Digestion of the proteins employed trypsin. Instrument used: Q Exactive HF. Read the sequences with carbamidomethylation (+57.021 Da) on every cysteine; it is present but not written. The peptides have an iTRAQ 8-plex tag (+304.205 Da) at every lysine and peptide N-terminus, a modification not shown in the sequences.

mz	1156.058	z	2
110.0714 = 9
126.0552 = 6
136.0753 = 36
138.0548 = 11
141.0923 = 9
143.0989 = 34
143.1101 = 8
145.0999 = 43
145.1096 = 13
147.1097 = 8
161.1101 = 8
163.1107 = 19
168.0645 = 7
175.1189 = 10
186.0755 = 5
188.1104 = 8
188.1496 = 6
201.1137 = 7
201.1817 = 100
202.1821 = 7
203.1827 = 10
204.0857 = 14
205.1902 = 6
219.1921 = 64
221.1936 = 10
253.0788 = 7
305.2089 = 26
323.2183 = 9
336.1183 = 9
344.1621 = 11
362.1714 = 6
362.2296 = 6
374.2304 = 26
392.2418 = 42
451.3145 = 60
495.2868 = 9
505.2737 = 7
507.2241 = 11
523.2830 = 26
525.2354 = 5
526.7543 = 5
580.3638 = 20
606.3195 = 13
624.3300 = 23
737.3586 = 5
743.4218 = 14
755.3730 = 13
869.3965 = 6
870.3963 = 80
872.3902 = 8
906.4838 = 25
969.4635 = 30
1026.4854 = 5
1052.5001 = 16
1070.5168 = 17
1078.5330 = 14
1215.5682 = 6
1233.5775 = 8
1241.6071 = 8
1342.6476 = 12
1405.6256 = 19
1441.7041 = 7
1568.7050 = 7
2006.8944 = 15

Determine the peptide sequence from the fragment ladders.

For precursor m/z 1156.058 and charge 2+: neutral mass 2310.101 Da.

y series (read from the C-terminus; start 19.018, water plus a proton):
y1 451.3145: +432.2967 = K(+304.21)
y2 580.3638: +129.0493 = E
y3 743.4218: +163.0580 = Y
y4 906.4838: +163.0620 = Y
y6 1078.5330: +172.0492 = a gap that could be D + G
y7 1241.6071: +163.0741 = Y
y8 1342.6476: +101.0405 = T
y9 1441.7041: +99.0565 = V
Step from the last y ion to MH+: 869.40 = residues not identified by this step

b series, N-terminal residue first, counted from a proton (1.007):
b1 392.2418: +391.2345 = S with the terminal +304.21
b2 523.2830: +131.0412 = M
b3 624.3300: +101.0470 = T
b4 755.3730: +131.0430 = M
b5 870.3963: +115.0233 = D
b6 969.4635: +99.0672 = V
b7 1070.5168: +101.0533 = T
b8 1233.5775: +163.0607 = Y
b10 1405.6256: +172.0481 = a gap that could be D + G
b11 1568.7050: +163.0794 = Y
The last b ion falls 724.39 short of MH+ minus water, which corresponds to residues not identified by this step

So far the sequence reads SMTMDVTY<172.0481>YYEK, with masses in place of the unread parts.

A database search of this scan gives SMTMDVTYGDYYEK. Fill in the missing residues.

172.0481: GD, 172.048 by calculation
Whole peptide: calculated 2310.101 Da, measured 2310.101.

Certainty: 0.99
Peaks accounted for: 870.40 = b5; 451.31 = y1; 392.24 = b1; 136.08 = imm. Y; 969.46 = b6; 523.28 = b2; 906.48 = y4; 624.33 = b3; 580.36 = y2; 1405.63 = b10; 1070.52 = b7; 1052.50 = b7-H2O; 1078.53 = y6; 743.42 = y3; 606.32 = b3-H2O; 755.37 = b4; 1342.65 = y8; 495.29 = a2; 336.12 = int. YGD; 1233.58 = b8; 1241.61 = y7; 1441.70 = y9; 505.27 = b2-H2O; 1568.71 = b11; 1215.57 = b8-H2O; 737.36 = b4-H2O